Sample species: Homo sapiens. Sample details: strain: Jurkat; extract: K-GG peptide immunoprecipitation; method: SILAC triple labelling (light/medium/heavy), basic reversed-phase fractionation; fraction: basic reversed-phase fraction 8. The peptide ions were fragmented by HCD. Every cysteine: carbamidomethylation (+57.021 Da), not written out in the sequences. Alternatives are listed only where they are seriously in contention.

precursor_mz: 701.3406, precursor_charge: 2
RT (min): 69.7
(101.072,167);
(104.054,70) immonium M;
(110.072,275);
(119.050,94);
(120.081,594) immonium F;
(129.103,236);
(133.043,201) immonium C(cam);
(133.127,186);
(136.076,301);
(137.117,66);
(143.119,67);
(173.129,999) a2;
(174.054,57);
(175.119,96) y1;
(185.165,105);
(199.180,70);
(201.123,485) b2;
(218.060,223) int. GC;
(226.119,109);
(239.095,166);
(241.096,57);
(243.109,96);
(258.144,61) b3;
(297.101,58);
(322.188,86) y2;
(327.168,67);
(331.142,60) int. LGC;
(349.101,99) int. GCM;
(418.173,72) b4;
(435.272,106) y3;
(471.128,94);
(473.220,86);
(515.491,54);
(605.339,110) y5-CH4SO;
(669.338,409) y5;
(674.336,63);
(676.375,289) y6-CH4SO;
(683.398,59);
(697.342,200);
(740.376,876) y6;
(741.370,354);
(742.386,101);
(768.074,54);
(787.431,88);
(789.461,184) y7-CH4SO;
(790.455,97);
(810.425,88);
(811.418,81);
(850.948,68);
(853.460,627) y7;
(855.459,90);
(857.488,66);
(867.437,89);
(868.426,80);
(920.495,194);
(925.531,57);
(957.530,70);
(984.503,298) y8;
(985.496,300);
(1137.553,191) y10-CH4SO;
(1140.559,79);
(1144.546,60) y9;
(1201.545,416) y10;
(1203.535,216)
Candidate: SLGCMLASM[+15.9949]IFR
Estimated probability: 0.99
Elemental formula: C59H100N16O17S3 | Calculated mass: 1400.6614 Da | Mass error: +3.7 ppm | Backbone bonds with an ion: 9 of 11